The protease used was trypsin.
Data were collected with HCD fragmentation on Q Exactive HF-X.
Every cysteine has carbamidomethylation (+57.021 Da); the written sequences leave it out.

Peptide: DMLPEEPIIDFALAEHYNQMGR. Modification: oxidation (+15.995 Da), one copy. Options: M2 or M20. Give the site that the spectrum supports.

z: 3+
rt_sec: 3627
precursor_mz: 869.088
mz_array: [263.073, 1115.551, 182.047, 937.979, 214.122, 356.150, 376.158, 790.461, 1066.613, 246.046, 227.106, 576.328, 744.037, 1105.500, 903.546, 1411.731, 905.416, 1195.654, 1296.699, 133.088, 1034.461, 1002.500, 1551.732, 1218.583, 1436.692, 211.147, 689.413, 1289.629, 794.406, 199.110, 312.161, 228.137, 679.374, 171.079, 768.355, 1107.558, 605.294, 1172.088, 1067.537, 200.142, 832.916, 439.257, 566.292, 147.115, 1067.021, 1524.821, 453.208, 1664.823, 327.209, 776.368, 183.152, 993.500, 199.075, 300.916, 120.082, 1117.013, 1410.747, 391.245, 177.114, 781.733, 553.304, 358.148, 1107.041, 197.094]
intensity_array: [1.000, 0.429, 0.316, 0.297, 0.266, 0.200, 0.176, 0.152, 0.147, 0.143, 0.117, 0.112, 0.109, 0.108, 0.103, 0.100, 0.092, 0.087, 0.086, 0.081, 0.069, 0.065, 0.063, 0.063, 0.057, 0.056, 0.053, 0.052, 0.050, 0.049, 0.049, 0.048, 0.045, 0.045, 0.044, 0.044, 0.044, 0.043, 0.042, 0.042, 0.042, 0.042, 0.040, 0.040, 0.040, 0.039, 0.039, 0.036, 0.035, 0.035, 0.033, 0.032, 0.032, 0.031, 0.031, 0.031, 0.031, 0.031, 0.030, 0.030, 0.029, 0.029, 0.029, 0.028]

Placement on M2 fits b2 at 263.073, y16++ at 937.979 and y19++ at 1115.551; placement on M20 does not. The modified residue is M2: DM[+15.9949]LPEEPIIDFALAEHYNQMGR.

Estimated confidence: firm
Interpreted peaks: 120.082 immonium F; 183.152 internal LP-CO; 199.075 b2-CH4SO; 199.110 internal PE-CO; 211.147 internal LP; 227.106 internal PE; 263.073 b2; 312.161 b3-CH4SO; 356.150 internal PEE; 358.148 b3-H2O; 376.158 b3; 439.257 internal PIID; 453.208 y7++; 566.292 internal PEEPI; 605.294 y5; 679.374 internal PEEPII; 744.037 y19+++; 768.355 y6; 776.368 y13++; 781.733 y20+++; 832.916 y14++; 905.416 y7; 937.979 y16++; 993.500 y17-H2O++; 1002.500 y17++; 1034.461 y8; 1067.021 y18++; 1105.500 y9; 1107.041 y19-NH3++; 1115.551 y19++; 1172.088 y20++; 1218.583 y10; 1289.629 y11; 1436.692 y12; 1551.732 y13; 1664.823 y14